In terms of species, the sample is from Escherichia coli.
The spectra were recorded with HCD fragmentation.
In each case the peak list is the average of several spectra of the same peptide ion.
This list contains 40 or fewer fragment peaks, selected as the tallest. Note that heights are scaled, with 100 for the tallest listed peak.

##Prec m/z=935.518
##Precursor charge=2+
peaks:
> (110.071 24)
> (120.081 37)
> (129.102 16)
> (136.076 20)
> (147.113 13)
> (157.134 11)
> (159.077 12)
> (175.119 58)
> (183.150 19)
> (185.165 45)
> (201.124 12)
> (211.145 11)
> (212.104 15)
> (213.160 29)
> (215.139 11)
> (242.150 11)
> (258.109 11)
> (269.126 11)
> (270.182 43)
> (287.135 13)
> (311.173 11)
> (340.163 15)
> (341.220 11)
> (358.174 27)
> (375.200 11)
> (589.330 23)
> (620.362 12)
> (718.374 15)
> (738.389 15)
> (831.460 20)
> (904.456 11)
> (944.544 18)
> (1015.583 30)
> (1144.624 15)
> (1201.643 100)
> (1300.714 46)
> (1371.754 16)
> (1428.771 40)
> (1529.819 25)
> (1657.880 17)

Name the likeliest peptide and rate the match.
VLGATGAVGEALLETLAER (99%)

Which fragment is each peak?
mz,ion
1201.643,y11
175.119,y1
1300.714,y12
185.165,a2
270.182,b3
1428.771,y14
1015.583,y9
213.160,b2
358.174,y3-NH3
1529.819,y15
589.330,y5
831.460,y7
944.544,y8
1657.880,y17
1371.754,y13
1144.624,y10
718.374,y6
287.135,y2-NH3
159.077,internal TG
375.200,y3
215.139,internal TL
341.220,b4
258.109,internal GEA
242.150,internal LGA

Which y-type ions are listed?
y1, y3, y5, y6, y7, y8, y9, y10, y11, y12, y13, y14, y15 and y17.

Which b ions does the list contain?
b2, b3 and b4.

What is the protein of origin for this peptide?
USG-1 protein (usg, P08390), residues 9 to 27.

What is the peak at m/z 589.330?
m/z 589.330 is due to y5, that is, the last 5 residues (TLAER), charge 1+.